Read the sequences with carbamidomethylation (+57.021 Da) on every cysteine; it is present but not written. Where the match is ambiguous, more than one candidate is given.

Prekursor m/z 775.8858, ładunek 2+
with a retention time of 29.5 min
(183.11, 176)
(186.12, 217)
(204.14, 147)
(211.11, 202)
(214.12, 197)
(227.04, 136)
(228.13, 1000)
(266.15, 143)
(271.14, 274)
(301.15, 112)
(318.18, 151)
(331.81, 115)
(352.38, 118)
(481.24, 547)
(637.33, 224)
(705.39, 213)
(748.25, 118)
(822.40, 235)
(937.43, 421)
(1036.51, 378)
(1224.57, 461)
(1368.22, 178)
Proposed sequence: INVGMVDANGVYNGK (prob. 0.99)
Modified residues: none
Formula: C66H107N19O22S
Error: +0.8 ppm
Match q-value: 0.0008
Termini: one end was not made by the enzyme
Residues whose order the peaks leave open: I1-N2, G4-M5, A8-N9, G10-V11, G14-K15
What each peak is: 186.12 y2-H2O+, 204.14 y2+, 211.11 b2-NH3+, 214.12 internal NV, 228.13 b2+, 271.14 internal NVG, 301.15 y3-NH3+, 318.18 y3+, 481.24 y4+, 637.33 y6+, 822.40 y8+, 937.43 y9+, 1036.51 y10+, 1224.57 y12+

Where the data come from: Proteolysis: trypsin. The technique used to fragment the peptides was HCD.